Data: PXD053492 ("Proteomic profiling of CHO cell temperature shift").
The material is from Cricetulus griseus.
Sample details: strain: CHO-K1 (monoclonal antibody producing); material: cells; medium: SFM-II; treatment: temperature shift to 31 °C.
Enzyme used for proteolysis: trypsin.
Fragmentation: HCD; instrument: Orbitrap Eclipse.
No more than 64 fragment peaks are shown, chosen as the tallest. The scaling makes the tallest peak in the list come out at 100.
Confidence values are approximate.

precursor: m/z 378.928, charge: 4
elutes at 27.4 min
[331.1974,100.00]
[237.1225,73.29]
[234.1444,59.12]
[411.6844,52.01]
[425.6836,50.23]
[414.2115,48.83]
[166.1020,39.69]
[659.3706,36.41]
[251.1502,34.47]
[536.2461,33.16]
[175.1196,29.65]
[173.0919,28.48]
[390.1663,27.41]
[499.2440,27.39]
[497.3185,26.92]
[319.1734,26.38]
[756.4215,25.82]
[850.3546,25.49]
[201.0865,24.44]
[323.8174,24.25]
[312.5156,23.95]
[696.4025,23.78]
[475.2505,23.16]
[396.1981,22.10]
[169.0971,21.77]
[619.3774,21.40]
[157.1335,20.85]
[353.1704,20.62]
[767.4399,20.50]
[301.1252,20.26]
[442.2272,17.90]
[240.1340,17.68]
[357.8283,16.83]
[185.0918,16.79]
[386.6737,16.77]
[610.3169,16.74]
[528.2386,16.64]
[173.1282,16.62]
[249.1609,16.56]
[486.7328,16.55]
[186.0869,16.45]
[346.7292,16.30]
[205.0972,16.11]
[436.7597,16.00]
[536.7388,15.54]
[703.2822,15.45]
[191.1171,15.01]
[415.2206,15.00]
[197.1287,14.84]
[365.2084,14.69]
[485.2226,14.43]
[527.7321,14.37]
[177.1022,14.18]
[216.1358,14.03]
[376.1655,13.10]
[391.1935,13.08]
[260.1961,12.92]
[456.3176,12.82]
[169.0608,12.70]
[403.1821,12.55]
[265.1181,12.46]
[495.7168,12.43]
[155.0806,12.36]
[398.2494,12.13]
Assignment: FGQDGHHAFGQPSK, 90%
Modifications: none
Theoretical neutral mass: 1511.6906 Da
Cleavages seen: 6 of 13
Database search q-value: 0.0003
Precursor neutral mass: 1511.683 Da
Ion assignments:
[331.1974,100.00] <y3>
[237.1225,73.29] <?>
[234.1444,59.12] <y2>
[411.6844,52.01] <?>
[425.6836,50.23] <b8++>
[414.2115,48.83] <?>
[166.1020,39.69] <y3++>
[659.3706,36.41] <?>
[251.1502,34.47] <?>
[536.2461,33.16] <?>
[175.1196,29.65] <?>
[173.0919,28.48] <?>
[390.1663,27.41] <b7++>
[499.2440,27.39] <y5-NH3>
[497.3185,26.92] <?>
[319.1734,26.38] <?>
[756.4215,25.82] <?>
[850.3546,25.49] <b8>
[201.0865,24.44] <?>
[323.8174,24.25] <?>
[312.5156,23.95] <?>
[696.4025,23.78] <?>
[475.2505,23.16] <?>
[396.1981,22.10] <?>
[169.0971,21.77] <?>
[619.3774,21.40] <?>
[157.1335,20.85] <?>
[353.1704,20.62] <?>
[767.4399,20.50] <?>
[301.1252,20.26] <?>
[442.2272,17.90] <y4-NH3>
[240.1340,17.68] <?>
[357.8283,16.83] <?>
[185.0918,16.79] <?>
[386.6737,16.77] <?>
[610.3169,16.74] <?>
[528.2386,16.64] <b10++ M+1>
[173.1282,16.62] <?>
[249.1609,16.56] <?>
[486.7328,16.55] <?>
[186.0869,16.45] <?>
[346.7292,16.30] <?>
[205.0972,16.11] <b2>
[436.7597,16.00] <?>
[536.7388,15.54] <?>
[703.2822,15.45] <?>
[191.1171,15.01] <?>
[415.2206,15.00] <?>
[197.1287,14.84] <?>
[365.2084,14.69] <?>
[485.2226,14.43] <?>
[527.7321,14.37] <b10++>
[177.1022,14.18] <a2>
[216.1358,14.03] <y2-H2O>
[376.1655,13.10] <?>
[391.1935,13.08] <?>
[260.1961,12.92] <?>
[456.3176,12.82] <?>
[169.0608,12.70] <?>
[403.1821,12.55] <internal GHHA>
[265.1181,12.46] <?>
[495.7168,12.43] <?>
[155.0806,12.36] <?>
[398.2494,12.13] <?>